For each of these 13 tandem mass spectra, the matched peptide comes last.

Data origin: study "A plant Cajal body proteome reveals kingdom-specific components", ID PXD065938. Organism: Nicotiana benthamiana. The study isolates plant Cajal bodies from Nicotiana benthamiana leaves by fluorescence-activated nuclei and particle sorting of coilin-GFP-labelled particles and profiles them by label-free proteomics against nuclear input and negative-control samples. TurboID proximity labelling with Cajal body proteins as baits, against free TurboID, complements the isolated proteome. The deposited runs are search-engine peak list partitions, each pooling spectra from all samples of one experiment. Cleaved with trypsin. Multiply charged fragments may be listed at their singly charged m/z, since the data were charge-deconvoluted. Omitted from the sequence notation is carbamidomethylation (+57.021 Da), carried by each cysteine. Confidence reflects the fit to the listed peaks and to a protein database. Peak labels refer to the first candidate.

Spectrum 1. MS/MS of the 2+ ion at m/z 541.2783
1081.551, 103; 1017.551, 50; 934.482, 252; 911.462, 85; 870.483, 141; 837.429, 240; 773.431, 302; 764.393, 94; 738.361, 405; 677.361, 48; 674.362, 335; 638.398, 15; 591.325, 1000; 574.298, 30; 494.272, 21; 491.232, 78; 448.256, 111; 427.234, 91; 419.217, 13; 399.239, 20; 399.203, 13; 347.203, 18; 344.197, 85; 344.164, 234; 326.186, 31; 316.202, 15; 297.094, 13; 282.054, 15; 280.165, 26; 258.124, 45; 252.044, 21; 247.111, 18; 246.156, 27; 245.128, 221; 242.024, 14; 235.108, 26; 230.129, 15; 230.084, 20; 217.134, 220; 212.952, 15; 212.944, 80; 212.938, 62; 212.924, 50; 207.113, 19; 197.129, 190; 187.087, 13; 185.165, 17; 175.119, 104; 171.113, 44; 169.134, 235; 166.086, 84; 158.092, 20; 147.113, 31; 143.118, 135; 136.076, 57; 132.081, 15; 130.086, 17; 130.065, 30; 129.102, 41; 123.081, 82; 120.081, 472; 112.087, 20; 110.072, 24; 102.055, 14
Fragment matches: imm(R-NH3) 112.087, imm(F) 120.081, y1-NH3 158.092, internal-PV-CO 169.134, y1 175.119, internal-PV 197.129, a2 217.134, b2 245.128, y2 246.156, internal-VM[Oxidation] 247.111, a3 316.202, b3-H2O 326.186, internal-PVM[Oxidation] 344.164, b3 344.197, y3 347.203, y7++ 419.217, b4-CH4SO 427.234, b4 491.232, y4 494.272, y5-NH3 574.298, y5 591.325, y6-CH4SO 674.362, y6 738.361, y7-CH4SO 773.431, y7 837.429, y8-CH4SO 870.483, y8 934.482, prec 1081.551
Call: FPVM[Oxidation]PFTAR, very high, 99%
Modified residues: oxidation on M4
Mass error: -0.5 ppm

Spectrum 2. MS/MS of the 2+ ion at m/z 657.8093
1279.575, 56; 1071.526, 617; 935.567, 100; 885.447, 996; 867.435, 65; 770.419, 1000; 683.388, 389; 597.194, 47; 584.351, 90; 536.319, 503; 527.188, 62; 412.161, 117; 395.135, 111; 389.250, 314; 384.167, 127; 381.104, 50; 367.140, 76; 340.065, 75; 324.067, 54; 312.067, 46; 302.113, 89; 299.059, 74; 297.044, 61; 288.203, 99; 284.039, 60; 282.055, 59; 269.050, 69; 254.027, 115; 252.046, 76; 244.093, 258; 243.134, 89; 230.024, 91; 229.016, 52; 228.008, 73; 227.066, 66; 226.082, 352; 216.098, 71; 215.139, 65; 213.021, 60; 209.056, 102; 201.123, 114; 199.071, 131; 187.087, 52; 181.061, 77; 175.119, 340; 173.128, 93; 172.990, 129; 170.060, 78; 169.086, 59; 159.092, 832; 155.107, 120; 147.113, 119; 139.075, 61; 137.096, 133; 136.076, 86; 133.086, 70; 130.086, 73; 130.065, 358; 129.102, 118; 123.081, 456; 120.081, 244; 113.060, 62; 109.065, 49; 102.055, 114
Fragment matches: a1 102.055, imm(F) 120.081, imm(W) 159.092, y1 175.119, internal-TI 215.139, a2 216.098, b2-H2O 226.082, b2-NH3 227.066, b2 244.093, y2 288.203, internal-WD 302.113, y3 389.250, b3-H2O 412.161, b4-H2O 527.188, y4 536.319, y5 683.388, y6 770.419, y7-H2O 867.435, y7 885.447, y8 1071.526
Call: ENWDSFFTIR, very high, 99%
Modified residues: none
Mass error: -0.0 ppm

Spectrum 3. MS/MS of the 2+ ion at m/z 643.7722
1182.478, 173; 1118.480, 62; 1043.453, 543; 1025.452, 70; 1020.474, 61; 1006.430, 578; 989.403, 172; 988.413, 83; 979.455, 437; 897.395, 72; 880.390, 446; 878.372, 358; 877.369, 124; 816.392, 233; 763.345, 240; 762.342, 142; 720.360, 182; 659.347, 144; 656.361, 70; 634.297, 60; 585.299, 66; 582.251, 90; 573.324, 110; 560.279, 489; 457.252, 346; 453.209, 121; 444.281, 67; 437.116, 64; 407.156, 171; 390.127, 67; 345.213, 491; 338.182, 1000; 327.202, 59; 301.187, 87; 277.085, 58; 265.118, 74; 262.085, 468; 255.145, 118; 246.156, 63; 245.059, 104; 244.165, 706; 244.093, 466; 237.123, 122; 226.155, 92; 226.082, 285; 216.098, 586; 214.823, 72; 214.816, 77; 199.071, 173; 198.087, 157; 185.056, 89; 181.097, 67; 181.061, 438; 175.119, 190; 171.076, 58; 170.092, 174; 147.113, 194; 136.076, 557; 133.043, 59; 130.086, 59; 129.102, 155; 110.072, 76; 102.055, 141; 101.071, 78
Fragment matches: imm(E) 102.055, y1-H2O 129.102, y1-NH3 130.086, imm(C(cam)) 133.043, imm(Y) 136.076, y1 147.113, a2 216.098, b2-H2O 226.082, y2-H2O 226.155, b2 244.093, y2 244.165, y3-H2O 327.202, y3 345.213, b3-NH3 390.127, b3 407.156, internal-CM[Oxidation]E 437.116, y4 444.281, y5 573.324, y6-CH4SO 656.361, y6 720.360, y7-CH4SO 816.392, y7 880.390, y8-CH4SO 979.455, y8 1043.453
Call: NEYCM[Oxidation]EVTPK, very high, 99%
Modified residues: oxidation on M5
Mass error: -1.6 ppm

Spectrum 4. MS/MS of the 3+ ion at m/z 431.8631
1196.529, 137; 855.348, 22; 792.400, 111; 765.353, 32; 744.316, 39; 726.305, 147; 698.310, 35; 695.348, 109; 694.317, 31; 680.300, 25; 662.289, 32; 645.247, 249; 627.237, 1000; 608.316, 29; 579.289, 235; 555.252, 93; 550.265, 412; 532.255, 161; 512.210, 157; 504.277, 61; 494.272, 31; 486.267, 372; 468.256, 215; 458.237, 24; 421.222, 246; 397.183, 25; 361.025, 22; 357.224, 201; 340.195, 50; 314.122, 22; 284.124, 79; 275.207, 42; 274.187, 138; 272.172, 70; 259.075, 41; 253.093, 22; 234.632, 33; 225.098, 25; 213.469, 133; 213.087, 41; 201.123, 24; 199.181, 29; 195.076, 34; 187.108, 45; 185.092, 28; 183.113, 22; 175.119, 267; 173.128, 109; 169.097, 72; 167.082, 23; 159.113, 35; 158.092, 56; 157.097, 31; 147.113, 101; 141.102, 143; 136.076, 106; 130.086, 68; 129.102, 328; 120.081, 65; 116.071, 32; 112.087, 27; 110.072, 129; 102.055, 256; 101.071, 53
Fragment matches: a1 102.055, imm(R-NH3) 112.087, y1-NH3 158.092, y1 175.119, y2 274.187, b5-H2O++ 314.122, y3-CH4SO 357.224, b3-H2O 397.183, y3 421.222, y4-CH4SO 486.267, b4-H2O 512.210, y4-H2O 532.255, y4 550.265, b5-H2O 627.237, b5 645.247, b6-H2O 726.305, b6 744.316, b7-H2O 855.348
Call: EERDDVEM[Oxidation]VR, very high, 99%
Modified residues: oxidation on M8
Mass error: +0.6 ppm

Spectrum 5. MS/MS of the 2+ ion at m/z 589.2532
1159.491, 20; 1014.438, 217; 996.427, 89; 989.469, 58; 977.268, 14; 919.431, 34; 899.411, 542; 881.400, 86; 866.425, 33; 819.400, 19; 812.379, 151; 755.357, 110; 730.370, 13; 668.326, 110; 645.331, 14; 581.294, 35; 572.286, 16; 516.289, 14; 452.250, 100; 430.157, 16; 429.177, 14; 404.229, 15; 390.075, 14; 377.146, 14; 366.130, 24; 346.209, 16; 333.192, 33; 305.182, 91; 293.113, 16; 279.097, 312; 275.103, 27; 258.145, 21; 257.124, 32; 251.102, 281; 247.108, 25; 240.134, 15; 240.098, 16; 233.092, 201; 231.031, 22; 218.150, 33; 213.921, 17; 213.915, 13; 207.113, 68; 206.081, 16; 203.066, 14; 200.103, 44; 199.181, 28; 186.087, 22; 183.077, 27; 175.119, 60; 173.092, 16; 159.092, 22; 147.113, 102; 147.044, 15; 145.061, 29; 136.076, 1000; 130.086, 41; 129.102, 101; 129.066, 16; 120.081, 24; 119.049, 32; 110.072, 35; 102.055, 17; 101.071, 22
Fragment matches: imm(E) 102.055, imm(F) 120.081, y1-H2O 129.102, y1-NH3 130.086, imm(Y) 136.076, internal-SG 145.061, y1 147.113, internal-DS 203.066, y2 218.150, a2 251.102, b2 279.097, y3 305.182, b3 366.130, y4 452.250, y5 581.294, y6 668.326, y7 755.357, y8 812.379, y9-H2O 881.400, y9 899.411, y10-H2O 996.427, y10 1014.438
Call: YDSGSSEFSAK, very high, 99%
Modified residues: none
Mass error: -1.4 ppm

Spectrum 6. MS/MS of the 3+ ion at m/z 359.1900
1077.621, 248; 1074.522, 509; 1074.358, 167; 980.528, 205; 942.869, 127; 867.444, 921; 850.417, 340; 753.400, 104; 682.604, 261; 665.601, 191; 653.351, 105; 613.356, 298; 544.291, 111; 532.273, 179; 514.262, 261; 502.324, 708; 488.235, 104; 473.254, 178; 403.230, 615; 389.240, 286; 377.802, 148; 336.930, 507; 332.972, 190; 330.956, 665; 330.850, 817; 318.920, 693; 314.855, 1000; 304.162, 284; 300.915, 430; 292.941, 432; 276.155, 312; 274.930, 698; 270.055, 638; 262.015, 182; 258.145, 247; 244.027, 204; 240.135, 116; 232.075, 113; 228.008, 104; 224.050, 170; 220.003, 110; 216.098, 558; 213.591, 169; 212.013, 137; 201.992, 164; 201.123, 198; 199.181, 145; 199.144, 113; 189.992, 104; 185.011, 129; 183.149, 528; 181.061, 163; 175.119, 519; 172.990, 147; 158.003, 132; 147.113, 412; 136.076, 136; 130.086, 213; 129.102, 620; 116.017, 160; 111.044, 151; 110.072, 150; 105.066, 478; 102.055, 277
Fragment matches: imm(E) 102.055, y1 175.119, y2 304.162, y3 403.230, b4 473.254, y4-H2O 514.262, y4 532.273, b5 544.291
Call: KIACAEVER, high, 90%
Modified residues: only the fixed ones
Mass error: -0.9 ppm

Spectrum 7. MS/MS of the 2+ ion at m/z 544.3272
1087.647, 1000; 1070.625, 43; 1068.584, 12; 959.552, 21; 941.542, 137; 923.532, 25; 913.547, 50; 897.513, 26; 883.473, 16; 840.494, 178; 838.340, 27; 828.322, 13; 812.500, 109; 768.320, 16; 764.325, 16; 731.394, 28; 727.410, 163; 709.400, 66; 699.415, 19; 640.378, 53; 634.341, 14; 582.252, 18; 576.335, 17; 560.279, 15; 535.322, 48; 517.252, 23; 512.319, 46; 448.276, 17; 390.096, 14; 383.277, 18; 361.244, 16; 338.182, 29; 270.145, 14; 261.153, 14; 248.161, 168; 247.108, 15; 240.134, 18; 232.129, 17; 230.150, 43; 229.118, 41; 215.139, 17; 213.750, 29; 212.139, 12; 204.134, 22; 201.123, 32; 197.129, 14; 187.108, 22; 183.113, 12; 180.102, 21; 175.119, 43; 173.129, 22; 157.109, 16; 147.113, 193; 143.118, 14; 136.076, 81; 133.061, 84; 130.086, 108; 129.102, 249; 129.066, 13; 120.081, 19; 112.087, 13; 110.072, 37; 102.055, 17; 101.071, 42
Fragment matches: imm(Q) 101.071, imm(E) 102.055, imm(R-NH3) 112.087, y1-H2O 129.102, y1-NH3 130.086, y1 147.113, y2-H2O 230.150, y2 248.161, y3 361.244, b3 383.277, y4 448.276, b4 512.319, prec-H2O++ 535.322, y5 576.335, b5 640.378, a6 699.415, b6-H2O 709.400, b6 727.410, a7 812.500, b7 840.494, a8 913.547, b8-H2O 923.532, b8 941.542, prec 1087.647
Call: RILEQSLTK, very high, 99%
Modified residues: none
Mass error: +0.1 ppm

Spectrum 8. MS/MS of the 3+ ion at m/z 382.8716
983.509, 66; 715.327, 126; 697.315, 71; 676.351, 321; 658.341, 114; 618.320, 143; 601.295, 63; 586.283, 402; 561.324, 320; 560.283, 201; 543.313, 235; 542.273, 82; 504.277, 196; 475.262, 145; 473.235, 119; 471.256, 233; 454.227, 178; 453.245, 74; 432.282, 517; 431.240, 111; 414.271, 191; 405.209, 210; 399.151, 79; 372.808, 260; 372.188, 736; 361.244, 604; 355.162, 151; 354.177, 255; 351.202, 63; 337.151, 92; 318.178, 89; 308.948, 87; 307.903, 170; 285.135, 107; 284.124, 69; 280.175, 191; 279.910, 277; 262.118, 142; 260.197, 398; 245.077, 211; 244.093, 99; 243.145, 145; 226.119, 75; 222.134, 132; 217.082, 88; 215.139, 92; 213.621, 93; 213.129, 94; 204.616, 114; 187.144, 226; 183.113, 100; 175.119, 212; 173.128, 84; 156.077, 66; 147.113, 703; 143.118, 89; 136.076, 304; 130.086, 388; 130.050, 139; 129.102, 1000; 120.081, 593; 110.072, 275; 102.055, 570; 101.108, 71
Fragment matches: a1 101.108, imm(E) 102.055, y1-H2O 129.102, y1-NH3 130.086, y1 147.113, internal-TL-CO 187.144, internal-TL 215.139, internal-DE-CO 217.082, b2-NH3 226.119, b2 243.145, internal-NE 244.093, internal-DE 245.077, y2 260.197, b5-NH3++ 285.135, b3-H2O 354.177, b3-NH3 355.162, y3 361.244, b3 372.188, y4-H2O 414.271, y4 432.282, b4-H2O 453.245, b4-NH3 454.227, b4 471.256, y5-H2O 543.313, y5 561.324, b5 586.283, y6-H2O 658.341, y6 676.351, b6-H2O 697.315, b6 715.327
Call: KNEVDEATLK, very high, 99%
Modified residues: none
Mass error: +0.1 ppm

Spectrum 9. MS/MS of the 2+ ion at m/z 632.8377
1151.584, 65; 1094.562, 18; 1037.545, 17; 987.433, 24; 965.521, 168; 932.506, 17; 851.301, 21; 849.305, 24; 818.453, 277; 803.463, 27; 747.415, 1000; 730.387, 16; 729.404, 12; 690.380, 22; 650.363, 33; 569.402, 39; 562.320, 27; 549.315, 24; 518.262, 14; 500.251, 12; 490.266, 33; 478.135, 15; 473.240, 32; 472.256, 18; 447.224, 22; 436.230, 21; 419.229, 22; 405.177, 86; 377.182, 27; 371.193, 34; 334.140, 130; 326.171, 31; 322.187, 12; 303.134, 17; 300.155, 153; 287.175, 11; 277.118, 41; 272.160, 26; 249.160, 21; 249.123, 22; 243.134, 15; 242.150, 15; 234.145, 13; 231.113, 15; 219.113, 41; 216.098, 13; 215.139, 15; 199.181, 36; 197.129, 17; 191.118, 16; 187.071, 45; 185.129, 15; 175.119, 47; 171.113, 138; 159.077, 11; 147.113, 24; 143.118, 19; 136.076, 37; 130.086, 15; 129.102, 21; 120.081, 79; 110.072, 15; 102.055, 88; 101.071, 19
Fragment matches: imm(E) 102.055, imm(F) 120.081, a2 143.118, internal-GE-CO 159.077, b2 171.113, y1 175.119, internal-GE 187.071, internal-FA-CO 191.118, internal-TL-H2O 197.129, internal-TL 215.139, internal-FA 219.113, internal-EF-CO 249.123, a3 272.160, internal-EF 277.118, b3 300.155, y2 322.187, internal-GEF 334.140, internal-GEFA 405.177, a4 419.229, y3 436.230, b4 447.224, a5 490.266, b5-H2O 500.251, b5 518.262, y4 549.315, y5 650.363, y6-H2O 729.404, y6-NH3 730.387, y6 747.415, y7 818.453, y8 965.521, y9 1094.562, y10 1151.584
Call: LGEFAPTLNFR, very high, 99%
Modified residues: none
Mass error: -0.3 ppm

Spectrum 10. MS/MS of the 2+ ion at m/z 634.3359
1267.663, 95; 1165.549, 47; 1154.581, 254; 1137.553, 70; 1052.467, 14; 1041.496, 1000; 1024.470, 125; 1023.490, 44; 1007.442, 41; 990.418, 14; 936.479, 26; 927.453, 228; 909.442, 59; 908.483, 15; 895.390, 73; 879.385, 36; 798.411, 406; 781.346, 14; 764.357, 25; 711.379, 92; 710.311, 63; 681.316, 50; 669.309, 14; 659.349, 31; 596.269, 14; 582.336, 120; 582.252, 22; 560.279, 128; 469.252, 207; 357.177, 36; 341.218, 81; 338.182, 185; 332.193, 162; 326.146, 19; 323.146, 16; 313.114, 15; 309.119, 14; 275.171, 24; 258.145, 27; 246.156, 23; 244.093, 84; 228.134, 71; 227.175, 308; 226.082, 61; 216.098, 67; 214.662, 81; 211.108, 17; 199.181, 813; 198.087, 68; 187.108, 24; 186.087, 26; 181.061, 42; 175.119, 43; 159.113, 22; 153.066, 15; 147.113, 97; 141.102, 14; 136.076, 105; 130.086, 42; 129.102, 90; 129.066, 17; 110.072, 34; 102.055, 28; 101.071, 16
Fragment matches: imm(Q) 101.071, imm(E) 102.055, imm(H) 110.072, y1-H2O 129.102, y1-NH3 130.086, y1 147.113, internal-GQ 186.087, a2 199.181, internal-NE-CO 216.098, internal-NE-H2O 226.082, b2 227.175, internal-LN 228.134, internal-NE 244.093, y2-NH3 258.145, y2 275.171, internal-HGQ 323.146, y3 332.193, b3 341.218, internal-LNE 357.177, y4 469.252, y5 582.336, b6-NH3 669.309, y6 711.379, y7 798.411, a8 908.483, y8-H2O 909.442, y8 927.453, b8 936.479, y9-H2O 1023.490, y9-NH3 1024.470, y9 1041.496, y10-NH3 1137.553, y10 1154.581, prec 1267.663
Call: ILNESELHGQK, very high, 99%
Modified residues: none
Mass error: +0.3 ppm

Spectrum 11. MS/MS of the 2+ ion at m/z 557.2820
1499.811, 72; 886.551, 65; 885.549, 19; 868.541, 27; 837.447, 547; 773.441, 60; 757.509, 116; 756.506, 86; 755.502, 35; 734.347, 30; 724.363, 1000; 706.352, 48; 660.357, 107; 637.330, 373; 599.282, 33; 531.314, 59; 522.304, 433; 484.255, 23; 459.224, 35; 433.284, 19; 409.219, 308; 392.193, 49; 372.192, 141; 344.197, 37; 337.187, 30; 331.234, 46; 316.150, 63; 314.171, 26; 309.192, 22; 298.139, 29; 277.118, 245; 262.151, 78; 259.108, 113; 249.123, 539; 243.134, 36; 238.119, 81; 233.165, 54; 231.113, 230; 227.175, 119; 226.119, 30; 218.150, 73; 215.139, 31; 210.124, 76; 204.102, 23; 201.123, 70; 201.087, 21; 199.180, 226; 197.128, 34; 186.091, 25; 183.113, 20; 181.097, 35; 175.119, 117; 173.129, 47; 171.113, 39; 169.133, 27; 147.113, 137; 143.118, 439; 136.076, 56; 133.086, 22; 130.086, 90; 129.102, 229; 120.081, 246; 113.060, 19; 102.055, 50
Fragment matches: a1 102.055, imm(F) 120.081, internal-LS-CO 173.129, y1 175.119, internal-LS-H2O 183.113, internal-LS 201.123, a2 249.123, b2-H2O 259.108, y2 262.151, b2 277.118, internal-LSD-H2O 298.139, internal-LSD 316.150, b3-H2O 372.192, y3-NH3 392.193, y3 409.219, b4-H2O 459.224, y4 522.304, y5 637.330, y6-H2O 706.352, y6 724.363, y7 837.447
Call: EFLSDIFSR, very high, 99%
Modified residues: none
Mass error: -0.7 ppm

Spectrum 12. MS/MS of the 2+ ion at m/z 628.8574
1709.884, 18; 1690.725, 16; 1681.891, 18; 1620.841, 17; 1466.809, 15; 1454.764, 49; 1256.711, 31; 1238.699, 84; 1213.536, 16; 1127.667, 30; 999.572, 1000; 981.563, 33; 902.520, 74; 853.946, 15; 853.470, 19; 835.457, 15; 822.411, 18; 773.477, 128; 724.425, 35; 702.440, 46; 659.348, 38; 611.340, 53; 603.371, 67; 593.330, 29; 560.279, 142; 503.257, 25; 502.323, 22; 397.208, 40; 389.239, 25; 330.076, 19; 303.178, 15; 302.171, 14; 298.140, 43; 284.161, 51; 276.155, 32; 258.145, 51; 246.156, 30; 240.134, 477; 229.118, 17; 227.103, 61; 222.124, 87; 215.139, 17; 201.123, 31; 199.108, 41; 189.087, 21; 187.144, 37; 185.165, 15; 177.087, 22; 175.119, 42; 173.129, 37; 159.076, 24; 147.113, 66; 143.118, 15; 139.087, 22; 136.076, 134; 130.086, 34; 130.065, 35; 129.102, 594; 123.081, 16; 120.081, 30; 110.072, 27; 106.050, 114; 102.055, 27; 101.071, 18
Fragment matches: a1 102.055, y1-H2O 129.102, y1-NH3 130.086, y1 147.113, internal-VT-CO 173.129, internal-TL-CO 187.144, internal-PE-CO 199.108, internal-VT 201.123, internal-TL 215.139, internal-PE 227.103, b2-H2O 240.134, b2 258.145, y2 276.155, internal-PEA 298.140, y3 389.239, internal-PEAV 397.208, y4 502.323, y5 603.371, internal-PEAVTL 611.340, y6 702.440, y7 773.477, y8 902.520, b9 981.563, y9 999.572, y10 1127.667, prec 1256.711
Call: EKPEAVTLLEK, very high, 99%
Modified residues: none
Mass error: -1.7 ppm

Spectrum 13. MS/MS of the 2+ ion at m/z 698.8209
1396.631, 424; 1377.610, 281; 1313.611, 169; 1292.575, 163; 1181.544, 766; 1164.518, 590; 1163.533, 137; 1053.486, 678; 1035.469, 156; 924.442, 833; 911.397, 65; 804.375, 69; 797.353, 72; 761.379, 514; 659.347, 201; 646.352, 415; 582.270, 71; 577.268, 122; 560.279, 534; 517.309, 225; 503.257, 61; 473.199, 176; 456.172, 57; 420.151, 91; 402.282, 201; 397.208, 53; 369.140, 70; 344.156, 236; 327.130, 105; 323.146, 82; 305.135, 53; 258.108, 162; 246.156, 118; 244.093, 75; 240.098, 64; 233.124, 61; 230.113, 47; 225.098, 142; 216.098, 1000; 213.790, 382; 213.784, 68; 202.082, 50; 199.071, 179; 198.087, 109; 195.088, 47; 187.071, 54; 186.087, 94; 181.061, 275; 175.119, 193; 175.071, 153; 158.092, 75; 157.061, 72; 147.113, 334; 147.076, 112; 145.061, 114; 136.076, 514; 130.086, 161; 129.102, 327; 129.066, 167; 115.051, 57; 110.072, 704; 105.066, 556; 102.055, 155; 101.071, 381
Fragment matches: imm(Q) 101.071, imm(E) 102.055, y1-H2O 129.102, y1-NH3 130.086, imm(Y) 136.076, y1 147.113, b2-H2O 198.087, b2-NH3 199.071, b2 216.098, internal-QE-CO 230.113, internal-QE-H2O 240.098, internal-QE 258.108, b3-NH3 327.130, b3 344.156, y3 402.282, b4-NH3 456.172, b4 473.199, y4 517.309, y9-H2O++ 582.270, y5 646.352, y6 761.379, y7 924.442, y8-H2O 1035.469, y8 1053.486, y9-H2O 1163.533, y9-NH3 1164.518, y9 1181.544, y10-NH3 1292.575, prec 1396.631
Call: SQQEYDEDRVK, very high, 99%
Modified residues: none
Mass error: +0.4 ppm